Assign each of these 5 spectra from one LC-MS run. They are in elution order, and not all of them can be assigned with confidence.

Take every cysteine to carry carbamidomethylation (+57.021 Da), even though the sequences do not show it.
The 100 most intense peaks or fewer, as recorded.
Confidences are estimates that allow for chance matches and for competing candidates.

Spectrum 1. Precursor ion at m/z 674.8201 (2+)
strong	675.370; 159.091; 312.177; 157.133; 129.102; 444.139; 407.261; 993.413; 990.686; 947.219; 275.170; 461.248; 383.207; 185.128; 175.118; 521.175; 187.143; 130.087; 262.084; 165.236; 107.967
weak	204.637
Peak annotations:
312.18  y2
157.13  a2
185.13  b2
175.12  y1
Ranked matches:
1. AINM(+15.99)ESFVEHR (good)
Explained intensity: 25% | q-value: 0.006

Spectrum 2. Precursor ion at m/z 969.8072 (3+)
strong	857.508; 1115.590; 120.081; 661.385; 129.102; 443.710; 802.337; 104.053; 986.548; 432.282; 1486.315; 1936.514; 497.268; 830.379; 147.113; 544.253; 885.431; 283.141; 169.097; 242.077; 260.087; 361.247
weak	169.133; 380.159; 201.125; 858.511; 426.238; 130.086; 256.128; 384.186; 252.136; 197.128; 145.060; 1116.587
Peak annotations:
857.51  y8
1115.59  y10
120.08  F immonium
661.39  y6
129.10  y1-18
104.05  M immonium
986.55  y9
432.28  y4
497.27  int. PVTQA
830.38  b9-18
147.11  y1
544.25  int. PAGGNF
283.14  int. PAGG
169.10  int. PA
242.08  b3-18
260.09  b3
361.25  y3
169.13  int. PV-28
201.13  int. VT
858.51  y8 iso1
426.24  int. PVTQ
130.09  y1-17
256.13  int. SPA
197.13  int. PV
145.06  a2
1116.59  y10 iso1
Ranked matches:
1. DGSMGSVTIGGTVSPAGGNFEEPVTQATLK (good)
Explained intensity: 82% | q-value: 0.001

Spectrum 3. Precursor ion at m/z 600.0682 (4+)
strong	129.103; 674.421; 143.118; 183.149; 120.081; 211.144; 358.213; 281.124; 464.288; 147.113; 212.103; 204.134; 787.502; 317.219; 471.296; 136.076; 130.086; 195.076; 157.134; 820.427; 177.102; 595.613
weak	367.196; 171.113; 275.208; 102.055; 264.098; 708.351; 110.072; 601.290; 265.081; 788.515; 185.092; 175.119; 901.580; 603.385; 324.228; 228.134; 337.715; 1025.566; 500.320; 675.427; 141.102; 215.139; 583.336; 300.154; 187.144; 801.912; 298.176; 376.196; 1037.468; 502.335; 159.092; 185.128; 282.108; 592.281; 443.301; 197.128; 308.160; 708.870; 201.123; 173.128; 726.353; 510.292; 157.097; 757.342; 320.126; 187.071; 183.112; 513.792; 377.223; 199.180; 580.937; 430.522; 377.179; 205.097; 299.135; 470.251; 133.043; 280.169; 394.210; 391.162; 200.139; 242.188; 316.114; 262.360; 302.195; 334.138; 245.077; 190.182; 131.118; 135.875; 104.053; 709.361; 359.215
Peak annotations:
129.10  a2
147.11  y1
130.09  y1-17
275.21  y2
102.06  E immonium
110.07  H immonium
603.39  y6
1025.57  y10
502.34  y5
708.87  y13(2+)
157.10  b2
302.20  y6(2+)
104.05  M immonium
Ranked matches:
1. GVPILADESVMLM(+15.99)HDAVTGGLKK (tentative)
2. GVPILADESVM(+15.99)LMHDAVTGGLKK (speculative)
These differ only in where the modification sits.
Probable second peptide in the scan: NPSIIPIFIGK (2+), giving y2 204.13, b2 212.10, b3 299.14, y3 317.22, y4 464.29, y6 674.42

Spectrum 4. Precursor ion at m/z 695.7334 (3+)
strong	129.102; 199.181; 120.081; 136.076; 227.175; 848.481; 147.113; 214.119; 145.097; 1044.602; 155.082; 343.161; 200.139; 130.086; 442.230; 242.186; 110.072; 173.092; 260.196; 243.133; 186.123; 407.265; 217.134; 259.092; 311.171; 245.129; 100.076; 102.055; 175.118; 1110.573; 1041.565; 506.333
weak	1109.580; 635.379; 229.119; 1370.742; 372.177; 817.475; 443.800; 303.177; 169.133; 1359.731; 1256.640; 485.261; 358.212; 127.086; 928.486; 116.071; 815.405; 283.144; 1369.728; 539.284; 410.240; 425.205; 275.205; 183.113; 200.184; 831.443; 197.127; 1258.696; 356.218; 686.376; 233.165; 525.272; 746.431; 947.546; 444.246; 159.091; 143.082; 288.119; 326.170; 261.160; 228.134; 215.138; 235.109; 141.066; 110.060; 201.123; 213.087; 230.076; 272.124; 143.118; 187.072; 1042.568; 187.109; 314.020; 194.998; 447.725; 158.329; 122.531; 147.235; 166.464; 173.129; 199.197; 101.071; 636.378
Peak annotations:
129.10  y1-18
199.18  a2
120.08  F immonium
227.18  b2
848.48  y7
147.11  y1
1044.60  y9
343.16  int. NVE
130.09  y1-17
442.23  int. VNVE
242.19  y2-18
260.20  y2
407.27  y3
311.17  int. PVN
102.06  E immonium
1041.57  b9
506.33  y4
635.38  y5
372.18  int. IEE
1359.73  y12
485.26  b4
539.28  int. PVNVE
410.24  int. PVNV
200.18  a2 iso1
831.44  b15-17(2+)
1258.70  y11
356.22  b3
947.55  y8
444.25  int. KTVD
1042.57  b9 iso1
636.38  y5 iso1
Ranked matches:
1. IIEELKTVDPVNVEVFLK (firm)
Explained intensity: 54% | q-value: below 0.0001

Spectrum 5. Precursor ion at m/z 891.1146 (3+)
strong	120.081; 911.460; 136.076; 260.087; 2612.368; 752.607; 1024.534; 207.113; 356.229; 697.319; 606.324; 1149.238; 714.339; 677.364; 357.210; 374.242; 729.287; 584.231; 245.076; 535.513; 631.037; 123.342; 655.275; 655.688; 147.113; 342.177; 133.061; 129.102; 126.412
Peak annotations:
120.08  F immonium
911.46  y8
136.08  Y immonium
260.09  b3
1024.53  y9
356.23  y3-18
697.32  b7-17
606.32  y5
714.34  b7
677.36  y6
357.21  y3-17
374.24  y3
584.23  b6-17
245.08  int. DE
147.11  y1
342.18  int. LNN
129.10  y1-18
Ranked matches:
1. SGDLNNLYIIDENSVLSFATMQVK (good)
Explained intensity: 69% | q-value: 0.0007

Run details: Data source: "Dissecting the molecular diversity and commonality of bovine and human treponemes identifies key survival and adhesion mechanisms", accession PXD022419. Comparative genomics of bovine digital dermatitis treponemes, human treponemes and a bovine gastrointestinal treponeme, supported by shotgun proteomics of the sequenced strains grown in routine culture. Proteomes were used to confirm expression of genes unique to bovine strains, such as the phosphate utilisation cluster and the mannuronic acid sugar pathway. Conditions of this sample: material: cell pellet. Digestion of the proteins employed trypsin. Spectra from Q Exactive.